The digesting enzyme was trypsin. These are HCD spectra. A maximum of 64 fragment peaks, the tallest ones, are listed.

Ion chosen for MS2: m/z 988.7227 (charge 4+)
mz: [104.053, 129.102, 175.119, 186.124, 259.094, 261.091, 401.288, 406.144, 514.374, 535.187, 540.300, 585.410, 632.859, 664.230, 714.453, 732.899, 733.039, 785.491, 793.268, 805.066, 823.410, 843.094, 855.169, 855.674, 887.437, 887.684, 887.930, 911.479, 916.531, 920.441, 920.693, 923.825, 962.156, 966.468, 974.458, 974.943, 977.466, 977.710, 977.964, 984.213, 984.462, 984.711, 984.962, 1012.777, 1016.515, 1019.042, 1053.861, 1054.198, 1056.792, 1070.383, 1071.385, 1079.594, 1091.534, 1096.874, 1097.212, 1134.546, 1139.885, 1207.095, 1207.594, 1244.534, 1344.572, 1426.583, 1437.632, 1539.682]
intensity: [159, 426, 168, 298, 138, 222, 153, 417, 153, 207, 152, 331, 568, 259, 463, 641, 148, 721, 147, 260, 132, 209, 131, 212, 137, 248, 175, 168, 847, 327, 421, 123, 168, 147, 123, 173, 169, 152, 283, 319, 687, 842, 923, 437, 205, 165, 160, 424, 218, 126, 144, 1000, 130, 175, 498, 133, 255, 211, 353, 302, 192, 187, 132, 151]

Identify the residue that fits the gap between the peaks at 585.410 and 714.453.
Measured gap 129.043 versus residue mass 129.043: a match to glutamate (E).

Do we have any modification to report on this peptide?
The answer is yes: cyclisation to pyroglutamate on the N-terminus and carbamidomethylation on C15.

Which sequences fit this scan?
- (pyro)-QYMEEENYDKIISEC(cam)SKEIDAEGKYMAEALLLR - very strong, 99%

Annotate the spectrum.
y1 +R at 175.119, y3 +LL at 401.288, y4 +L at 514.374, y5 +A at 585.410, y6 +E at 714.453, y7 +A at 785.491, y8 +M at 916.531, y9 +Y at 1079.594, y9^2 at 540.300, y11^2 +GK at 632.859, y13^2 +AE at 732.899, y16^2 +EID at 911.479, y18^2 +SK at 1019.042, y19^3 +C(cam) at 733.039, y21^2 +SE at 1207.095, y21^3 at 805.066, y27^3 at 1053.861, y28^3 +E at 1096.874, y29^3 +E at 1139.885, y30^4 +E at 887.437, b3 +(pyro)-QYM at 406.144, b4 +E at 535.187, b5 +E at 664.230, b6 +E at 793.268, b8 +NY at 1070.383, b11 +DKI at 1426.583, b12 +I at 1539.682, b20^2 at 1244.534, b22^2 +AE at 1344.572, b25^3 +GKY at 1012.777, prec-H2O^4 at 984.213, prec-NH3^4 at 984.462, int(GK) at 186.124, int(EE) at 259.094, int(ME) at 261.091, imm M at 104.053, y30^4 isotope at 887.684, y30^4 2nd isotope at 887.930, prec-NH3^4 isotope at 984.711, prec-NH3^4 2nd isotope at 984.962, y27^3 isotope at 1054.198, b8 isotope at 1071.385, y28^3 isotope at 1097.212, y21^2 isotope at 1207.594